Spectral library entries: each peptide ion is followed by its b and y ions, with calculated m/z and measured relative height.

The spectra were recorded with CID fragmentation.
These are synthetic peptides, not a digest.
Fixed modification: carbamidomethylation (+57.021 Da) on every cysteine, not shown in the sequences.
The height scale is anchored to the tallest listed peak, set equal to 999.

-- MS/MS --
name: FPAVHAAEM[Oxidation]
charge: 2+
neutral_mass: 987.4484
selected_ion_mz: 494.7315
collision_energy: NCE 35
"Peak m/z","Relative","Annotation"
"166.053","150","y1"
"245.128","90","b2"
"295.096","100","y2"
"316.166","40","b3"
"366.133","70","y3"
"372.671","30","y7^2+"
"412.208","210","b8^2+"
"415.234","50","b4"
"421.197","999","y8^2+"
"437.170","110","y4"
"552.293","140","b5"
"574.229","110","y5"
"623.330","100","b6"
"673.297","70","y6"
"694.367","240","b7"
"744.334","400","y7"
"823.410","400","b8"
"841.387","150","y8"

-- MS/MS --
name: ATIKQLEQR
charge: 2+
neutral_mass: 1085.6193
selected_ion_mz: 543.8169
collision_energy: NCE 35
"Peak m/z","Relative","Annotation"
"173.092","40","b2"
"175.119","80","y1"
"286.176","110","b3"
"303.178","799","y2"
"328.211","30","b6^2+"
"337.185","10","y5^2+"
"392.732","70","b7^2+"
"401.233","390","y6^2+"
"414.271","110","b4"
"432.220","170","y3"
"456.761","10","b8^2+"
"457.775","559","y7^2+"
"508.298","160","y8^2+"
"655.414","220","b6"
"673.363","999","y5"
"784.456","360","b7"
"801.458","350","y6"
"912.515","40","b8"
"914.542","80","y7"

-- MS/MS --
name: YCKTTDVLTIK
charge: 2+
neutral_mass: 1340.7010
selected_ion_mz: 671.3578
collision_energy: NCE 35
"Peak m/z","Relative","Annotation"
"260.197","100","y2"
"324.101","450","b2"
"344.716","20","y6^2+"
"361.245","140","y3"
"395.239","10","y7^2+"
"434.697","10","b7^2+"
"445.763","30","y8^2+"
"452.196","100","b3"
"474.329","90","y4"
"491.239","50","b8^2+"
"509.811","320","y9^2+"
"541.763","50","b9^2+"
"553.244","130","b4"
"573.397","450","y5"
"589.826","380","y10^2+"
"598.305","50","b10^2+"
"654.292","360","b5"
"688.424","120","y6"
"769.319","340","b6"
"789.472","380","y7"
"868.387","50","b7"
"890.519","999","y8"
"981.471","140","b8"
"1018.614","809","y9"
"1082.519","210","b9"
"1178.645","40","y10"
"1195.603","180","b10"

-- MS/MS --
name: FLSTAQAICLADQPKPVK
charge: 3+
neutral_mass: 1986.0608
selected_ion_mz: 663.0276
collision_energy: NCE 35
"Peak m/z","Relative","Annotation"
"261.160","60","b2"
"348.192","20","b3"
"578.313","10","y10^2+"
"634.855","20","y11^2+"
"670.374","10","y12^2+"
"696.440","20","y6"
"734.403","50","y13^2+"
"769.922","70","y14^2+"
"820.445","80","y15^2+"
"863.961","999","y16^2+"
"871.451","20","b16^2+"
"882.504","20","y8"
"920.503","30","y17^2+"

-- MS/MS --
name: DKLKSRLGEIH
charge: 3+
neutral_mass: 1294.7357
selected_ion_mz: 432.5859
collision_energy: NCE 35
"Peak m/z","Relative","Annotation"
"156.077","180","y1"
"244.129","40","b2"
"269.161","170","y2"
"357.213","50","b3"
"364.724","20","b6^2+"
"398.203","30","y3"
"406.225","170","y7^2+"
"421.266","260","b7^2+"
"449.777","10","b8^2+"
"455.225","10","y4"
"470.272","430","y8^2+"
"485.308","20","b4"
"514.298","440","b9^2+"
"526.814","999","y9^2+"
"568.309","20","y5"
"570.840","180","b10^2+"
"811.442","30","y7"
"898.547","40","b8"

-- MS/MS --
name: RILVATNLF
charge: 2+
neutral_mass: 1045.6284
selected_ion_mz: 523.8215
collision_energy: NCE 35
"Peak m/z","Relative","Annotation"
"166.086","80","y1"
"279.170","40","y2"
"383.277","40","b3"
"384.740","100","b7^2+"
"393.213","30","y3"
"441.282","999","b8^2+"
"482.345","90","b4"
"494.261","50","y4"
"553.382","80","b5"
"565.298","50","y5"
"654.430","60","b6"
"664.366","30","y6"
"768.473","250","b7"
"881.557","260","b8"

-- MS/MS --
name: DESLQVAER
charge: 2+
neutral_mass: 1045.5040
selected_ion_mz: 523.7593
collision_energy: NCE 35
"Peak m/z","Relative","Annotation"
"175.119","70","y1"
"245.077","390","b2"
"301.666","20","y5^2+"
"304.162","250","y2"
"332.109","160","b3"
"358.208","20","y6^2+"
"375.199","559","y3"
"401.725","110","y7^2+"
"445.193","170","b4"
"466.246","60","y8^2+"
"474.267","519","y4"
"573.251","170","b5"
"602.326","859","y5"
"672.320","320","b6"
"715.410","250","y6"
"743.357","160","b7"
"802.442","999","y7"
"872.400","90","b8"

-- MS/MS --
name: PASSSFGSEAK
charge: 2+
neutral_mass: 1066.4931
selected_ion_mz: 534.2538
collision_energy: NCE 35
"Peak m/z","Relative","Annotation"
"169.097","130","b2"
"218.150","120","y2"
"256.129","80","b3"
"343.161","30","b4"
"347.193","10","y3"
"430.193","40","b5"
"434.225","60","y4"
"485.727","10","y10^2+"
"491.246","160","y5"
"577.262","20","b6"
"634.283","20","b7"
"638.314","180","y6"
"721.315","20","b8"
"725.346","190","y7"
"812.378","190","y8"
"850.358","110","b9"
"899.411","999","y9"
"921.395","40","b10"
"970.448","250","y10"

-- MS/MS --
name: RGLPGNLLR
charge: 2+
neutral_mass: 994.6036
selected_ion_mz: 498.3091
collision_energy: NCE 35
"Peak m/z","Relative","Annotation"
"175.119","689","y1"
"214.130","40","b2"
"241.148","10","b5^2+"
"288.203","40","y2"
"298.169","40","b6^2+"
"327.214","220","b3"
"335.206","80","y6^2+"
"354.711","100","b7^2+"
"391.748","20","y7^2+"
"401.287","60","y3"
"411.253","20","b8^2+"
"424.267","20","b4"
"481.288","200","b5"
"515.330","20","y4"
"572.352","60","y5"
"595.331","529","b6"
"669.404","629","y6"
"708.415","729","b7"
"782.488","150","y7"
"821.499","999","b8"
"839.510","609","y8"

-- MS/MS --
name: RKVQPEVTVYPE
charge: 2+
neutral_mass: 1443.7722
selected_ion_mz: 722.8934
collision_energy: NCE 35
"Peak m/z","Relative","Annotation"
"245.113","490","y2"
"369.716","20","b6^2+"
"384.272","40","b3"
"408.177","340","y3"
"469.775","20","b8^2+"
"507.245","40","y4"
"512.330","140","b4"
"519.309","190","b9^2+"
"600.840","579","b10^2+"
"608.293","120","y5"
"609.383","20","b5"
"644.843","40","y11^2+"
"649.367","90","b11^2+"
"707.361","60","y6"
"738.426","30","b6"
"837.494","150","b7"
"933.456","80","y8"
"938.542","60","b8"
"1037.610","500","b9"
"1061.515","30","y9"
"1160.583","30","y10"
"1200.674","999","b10"

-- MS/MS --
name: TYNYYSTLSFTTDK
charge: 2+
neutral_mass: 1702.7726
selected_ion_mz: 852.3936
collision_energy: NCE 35
"Peak m/z","Relative","Annotation"
"262.140","10","y2"
"265.118","70","b2"
"363.187","90","y3"
"379.161","120","b3"
"464.235","200","y4"
"542.225","220","b4"
"611.304","270","y5"
"698.336","859","y6"
"705.288","230","b5"
"720.338","160","y12^2+"
"792.320","70","b6"
"801.870","40","y13^2+"
"811.420","220","y7"
"893.368","20","b7"
"912.467","290","y8"
"999.499","999","y9"
"1006.452","150","b8"
"1093.484","70","b9"
"1162.563","999","y10"
"1240.552","40","b10"
"1325.626","310","y11"
"1341.600","50","b11"
"1439.669","410","y12"
"1442.647","20","b12"
"1557.674","30","b13"

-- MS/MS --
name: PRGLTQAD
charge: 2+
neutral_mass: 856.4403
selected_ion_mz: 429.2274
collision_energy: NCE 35
"Peak m/z","Relative","Annotation"
"134.045","94","y1"
"205.082","291","y2"
"254.161","83","b2"
"263.161","21","b5^2+"
"327.190","281","b6^2+"
"333.140","94","y3"
"362.709","999","b7^2+"
"380.701","10","y7^2+"
"424.267","146","b4"
"525.314","156","b5"
"604.294","31","y6"
"653.373","635","b6"
"724.410","135","b7"

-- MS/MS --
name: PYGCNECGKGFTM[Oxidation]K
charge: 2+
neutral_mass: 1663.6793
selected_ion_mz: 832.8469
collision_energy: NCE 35
"Peak m/z","Relative","Annotation"
"261.123","61","b2"
"294.148","111","y2"
"318.145","71","b3"
"395.196","131","y3"
"478.175","172","b4"
"533.708","30","b9^2+"
"537.241","20","y9^2+"
"542.264","91","y4"
"592.218","91","b5"
"599.286","555","y5"
"674.278","91","y11^2+"
"686.276","101","b12^2+"
"702.789","999","y12^2+"
"721.261","373","b6"
"727.381","242","y6"
"759.794","91","b13^2+"
"784.402","696","y7"
"881.292","151","b7"
"938.313","50","b8"
"944.433","333","y8"
"1066.408","717","b9"
"1073.475","151","y9"
"1123.430","161","b10"
"1187.518","161","y10"
"1270.498","323","b11"
"1347.549","61","y11"
"1371.546","161","b12"
"1404.570","182","y12"
"1518.581","20","b13"
"1567.634","10","y13"